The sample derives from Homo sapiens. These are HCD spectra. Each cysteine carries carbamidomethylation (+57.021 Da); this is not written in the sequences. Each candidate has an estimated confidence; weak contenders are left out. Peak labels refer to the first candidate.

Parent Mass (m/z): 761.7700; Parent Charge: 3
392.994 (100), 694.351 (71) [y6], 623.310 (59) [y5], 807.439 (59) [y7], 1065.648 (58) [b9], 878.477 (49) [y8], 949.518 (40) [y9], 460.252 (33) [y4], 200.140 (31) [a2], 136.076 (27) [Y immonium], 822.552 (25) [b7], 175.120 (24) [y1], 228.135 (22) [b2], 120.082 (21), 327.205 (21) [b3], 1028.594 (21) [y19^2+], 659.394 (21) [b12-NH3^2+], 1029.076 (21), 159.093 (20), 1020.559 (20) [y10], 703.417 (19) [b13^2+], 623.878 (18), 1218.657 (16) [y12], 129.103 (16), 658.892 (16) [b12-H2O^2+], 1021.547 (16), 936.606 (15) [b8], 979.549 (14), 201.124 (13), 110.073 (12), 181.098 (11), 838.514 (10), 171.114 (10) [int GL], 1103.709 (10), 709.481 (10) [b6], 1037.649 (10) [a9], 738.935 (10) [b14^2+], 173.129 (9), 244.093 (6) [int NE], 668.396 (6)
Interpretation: LNVLRIINEPTAAAIAYGLDR (prob. 0.99)
PTMs: none | Calculated mass: 2282.2747 Da | Matched intensity: 70% | Cleavages seen: 14 of 20 | Observed mass: 2282.288 Da